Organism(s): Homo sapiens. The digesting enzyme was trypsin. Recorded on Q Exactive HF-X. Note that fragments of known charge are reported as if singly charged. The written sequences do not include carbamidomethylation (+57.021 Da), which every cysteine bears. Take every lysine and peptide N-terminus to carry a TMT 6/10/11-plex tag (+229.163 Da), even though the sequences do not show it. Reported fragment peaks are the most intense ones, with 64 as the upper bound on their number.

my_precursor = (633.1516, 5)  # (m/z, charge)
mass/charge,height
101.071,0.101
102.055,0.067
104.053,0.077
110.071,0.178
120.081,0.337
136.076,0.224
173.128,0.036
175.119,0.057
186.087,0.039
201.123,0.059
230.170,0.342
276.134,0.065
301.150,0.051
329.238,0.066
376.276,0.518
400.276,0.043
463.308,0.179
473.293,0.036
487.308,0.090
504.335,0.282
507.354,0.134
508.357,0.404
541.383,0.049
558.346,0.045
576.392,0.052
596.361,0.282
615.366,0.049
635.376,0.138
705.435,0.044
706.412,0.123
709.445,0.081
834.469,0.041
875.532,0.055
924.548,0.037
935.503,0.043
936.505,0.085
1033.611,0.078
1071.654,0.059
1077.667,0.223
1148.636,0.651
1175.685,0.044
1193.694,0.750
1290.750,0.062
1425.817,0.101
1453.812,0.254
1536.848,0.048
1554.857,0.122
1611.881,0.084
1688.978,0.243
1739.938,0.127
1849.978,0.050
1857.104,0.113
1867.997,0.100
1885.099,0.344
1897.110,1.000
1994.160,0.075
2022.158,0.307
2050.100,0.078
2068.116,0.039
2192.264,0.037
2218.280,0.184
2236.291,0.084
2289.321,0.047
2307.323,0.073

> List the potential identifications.
AVTGYKDPYTGQQISLFQAMQK
Confidence: firm, 99%
Also possible: none found

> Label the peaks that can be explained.
b7 1193.694; y1 376.276; tag ion 230.170; immonium F 120.081; y2 504.335; b9 1453.812; immonium Y 136.076; y3 635.376; b12 1739.938; y4 706.412; b10 1554.857; immonium Q 101.071; a9 1425.817; b13 1867.997; y2-NH3 487.308; y14++ 936.505; b11 1611.881; b15-H2O 2050.100; immonium M 104.053; b8 1290.750; b13-H2O 1849.978; b10-H2O 1536.848; b4 558.346; b7-H2O 1175.685; b2 400.276; y5 834.469; b15 2068.116